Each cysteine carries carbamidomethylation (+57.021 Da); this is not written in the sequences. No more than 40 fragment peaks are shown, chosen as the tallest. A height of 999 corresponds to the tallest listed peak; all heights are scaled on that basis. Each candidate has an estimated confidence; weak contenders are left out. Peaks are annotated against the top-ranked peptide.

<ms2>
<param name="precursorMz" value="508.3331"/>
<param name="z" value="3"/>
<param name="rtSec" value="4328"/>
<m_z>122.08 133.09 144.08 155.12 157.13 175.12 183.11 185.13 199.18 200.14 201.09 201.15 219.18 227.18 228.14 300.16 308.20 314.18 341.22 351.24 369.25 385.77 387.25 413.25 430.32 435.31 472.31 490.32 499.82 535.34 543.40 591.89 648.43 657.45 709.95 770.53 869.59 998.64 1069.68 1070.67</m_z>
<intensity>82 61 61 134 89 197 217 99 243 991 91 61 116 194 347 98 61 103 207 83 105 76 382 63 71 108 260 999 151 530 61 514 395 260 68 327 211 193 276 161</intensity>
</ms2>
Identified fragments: 157.13 = internal LA-CO; 175.12 = y1; 185.13 = internal LA; 199.18 = internal LL-CO; 200.14 = a2; 201.09 = internal AE; 201.15 = a2 13C; 227.18 = internal LL; 228.14 = b2; 300.16 = internal AEV; 314.18 = internal LAE; 341.22 = b3; 385.77 = y6++; 430.32 = y3; 435.31 = y7++; 499.82 = y8++; 535.34 = y9++; 543.40 = y4; 591.89 = y10++; 648.43 = y11++; 657.45 = y5; 770.53 = y6; 869.59 = y7; 998.64 = y8; 1069.68 = y9
Proposed peptide: NLLLAEVINIIK(me)R (high, 90%)
Elemental formula: C70H127N19O18
Precursor mass error: +11.0 ppm
Share of listed intensity explained: 67%
Cleavages seen: 10 of 12
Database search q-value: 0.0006

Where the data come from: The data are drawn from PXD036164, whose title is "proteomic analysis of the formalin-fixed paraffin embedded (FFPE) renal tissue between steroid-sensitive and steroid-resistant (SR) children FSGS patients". Source organism: Homo sapiens. The sample: material: kidney biopsy, formalin-fixed paraffin-embedded; clinical group: focal segmental glomerulosclerosis (children). The proteins underwent trypsin digestion. Mass spectrometer: Q Exactive HF. Fragmentation method: HCD.